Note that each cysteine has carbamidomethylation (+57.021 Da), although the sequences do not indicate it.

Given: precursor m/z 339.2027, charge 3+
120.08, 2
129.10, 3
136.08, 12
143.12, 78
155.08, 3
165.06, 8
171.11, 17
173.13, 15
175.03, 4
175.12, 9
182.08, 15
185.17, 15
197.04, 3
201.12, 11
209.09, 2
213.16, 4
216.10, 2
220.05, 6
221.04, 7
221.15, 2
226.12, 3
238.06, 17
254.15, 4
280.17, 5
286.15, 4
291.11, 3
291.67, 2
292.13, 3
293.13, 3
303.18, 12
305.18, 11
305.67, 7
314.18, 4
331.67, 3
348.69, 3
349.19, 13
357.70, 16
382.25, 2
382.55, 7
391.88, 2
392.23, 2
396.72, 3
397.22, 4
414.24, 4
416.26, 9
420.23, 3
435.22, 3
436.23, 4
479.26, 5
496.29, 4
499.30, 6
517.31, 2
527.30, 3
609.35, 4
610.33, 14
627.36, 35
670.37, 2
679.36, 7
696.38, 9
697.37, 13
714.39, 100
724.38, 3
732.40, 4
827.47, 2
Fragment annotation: [(175.12, "y1"), (303.18, "y2"), (416.26, "y3"), (517.31, "y4"), (732.40, "y6"), (171.11, "b2"), (286.15, "y2-NH3"), (499.30, "y4-H2O"), (627.36, "y5-H2O"), (314.18, "y5-H2O^2+"), (714.39, "y6-H2O"), (357.70, "y6-H2O^2+"), (827.47, "y7-H2O"), (414.24, "y7-H2O^2+"), (143.12, "a2"), (173.13, "IS-CO internal"), (185.17, "VI-CO internal"), (201.12, "IS internal"), (213.16, "VI internal"), (216.10, "SQ internal")]
Ranking:
  AVISQTLQR (confidence 0.99)
Mods: none; Formula: C43H78N14O14; Monoisotopic mass: 1014.5822 Da; Precursor mass error: +4.0 ppm; Matched intensity: 60%; From protein: Rhophilin-1 (RHPN1, Q8TCX5); Position in protein: 438-446; Protein's organism: Homo sapiens; Precursor neutral mass: 1014.586 Da

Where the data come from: Species sampled: Homo sapiens. The protease used was trypsin. Peptide fragmentation: HCD.